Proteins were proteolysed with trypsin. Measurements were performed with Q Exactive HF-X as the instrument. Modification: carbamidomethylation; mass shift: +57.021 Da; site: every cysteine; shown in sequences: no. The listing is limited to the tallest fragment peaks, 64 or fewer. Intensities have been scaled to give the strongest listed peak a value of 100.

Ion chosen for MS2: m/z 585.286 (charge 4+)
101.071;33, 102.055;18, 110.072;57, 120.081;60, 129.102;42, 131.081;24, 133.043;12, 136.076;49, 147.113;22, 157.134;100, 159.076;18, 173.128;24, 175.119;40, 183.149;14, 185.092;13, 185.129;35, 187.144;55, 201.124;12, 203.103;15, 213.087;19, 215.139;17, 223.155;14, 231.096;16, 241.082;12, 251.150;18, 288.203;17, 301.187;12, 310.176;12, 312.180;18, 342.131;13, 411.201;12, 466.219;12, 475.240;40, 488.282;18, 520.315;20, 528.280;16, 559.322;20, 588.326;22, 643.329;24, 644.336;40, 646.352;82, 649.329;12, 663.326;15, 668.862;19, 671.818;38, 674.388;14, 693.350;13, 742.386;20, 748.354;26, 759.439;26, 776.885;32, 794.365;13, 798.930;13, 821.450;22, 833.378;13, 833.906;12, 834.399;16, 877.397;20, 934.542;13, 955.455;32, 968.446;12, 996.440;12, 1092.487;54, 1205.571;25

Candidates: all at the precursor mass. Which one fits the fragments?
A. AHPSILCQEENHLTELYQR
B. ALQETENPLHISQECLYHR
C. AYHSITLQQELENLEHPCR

The answer is B, ALQETENPLHISQECLYHR. Matches (b and y ions) = 3 for A, 12 for B and 1 for C.

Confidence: 99%
Peak identities: 157.134 [a2], 110.072 [immonium H], 1092.487 [y8], 136.076 [immonium Y], 175.119 [y1], 475.240 [y3], 671.818 [y10^2], 185.129 [b2], 101.071 [immonium Q], 776.885 [y12^2], 748.354 [y5], 1205.571 [y9], 588.326 [y4], 877.397 [y6], 312.180 [y2], 102.055 [immonium E], 133.043 [immonium C(cam)], 833.906 [y13^2]
Probably mixed in: VFDKDGNGYISAAELR [z=3] - 288.203 [y2], 488.282 [y4], 559.322 [y5], 646.352 [y6], 759.439 [y7], 833.378 [b8], 996.440 [b9]